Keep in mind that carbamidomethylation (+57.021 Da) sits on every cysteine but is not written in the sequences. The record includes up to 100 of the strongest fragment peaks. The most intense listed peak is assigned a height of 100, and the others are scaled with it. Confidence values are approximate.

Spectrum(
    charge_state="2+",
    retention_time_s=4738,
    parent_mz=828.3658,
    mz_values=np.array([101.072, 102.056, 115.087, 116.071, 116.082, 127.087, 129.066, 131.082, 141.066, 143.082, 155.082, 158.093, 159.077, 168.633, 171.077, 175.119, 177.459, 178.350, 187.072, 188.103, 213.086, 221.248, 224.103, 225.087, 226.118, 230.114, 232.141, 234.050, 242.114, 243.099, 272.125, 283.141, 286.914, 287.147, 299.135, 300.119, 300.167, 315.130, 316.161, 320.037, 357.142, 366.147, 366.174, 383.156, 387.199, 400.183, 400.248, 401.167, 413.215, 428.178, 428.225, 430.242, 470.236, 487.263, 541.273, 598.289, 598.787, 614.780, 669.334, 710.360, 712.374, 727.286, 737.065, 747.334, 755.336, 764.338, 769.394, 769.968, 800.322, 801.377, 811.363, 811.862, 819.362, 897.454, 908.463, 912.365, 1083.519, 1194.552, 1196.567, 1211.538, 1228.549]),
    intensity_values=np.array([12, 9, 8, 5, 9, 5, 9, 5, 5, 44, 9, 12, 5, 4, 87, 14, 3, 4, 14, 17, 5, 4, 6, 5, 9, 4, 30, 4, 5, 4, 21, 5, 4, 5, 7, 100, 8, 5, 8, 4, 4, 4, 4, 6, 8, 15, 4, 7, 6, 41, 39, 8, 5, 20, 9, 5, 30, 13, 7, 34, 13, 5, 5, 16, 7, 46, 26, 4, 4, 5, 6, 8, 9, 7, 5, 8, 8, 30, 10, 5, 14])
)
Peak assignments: no assignments
First choice: not identified

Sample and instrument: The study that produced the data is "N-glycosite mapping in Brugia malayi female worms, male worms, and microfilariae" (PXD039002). The sample originates from Brugia malayi. Sample details: material: whole worms; time: adult male; treatment: PNGase F deglycosylation in 18O water; extract: total tryptic peptides (no enrichment). Protease for the digest: trypsin. Instrument | Q Exactive.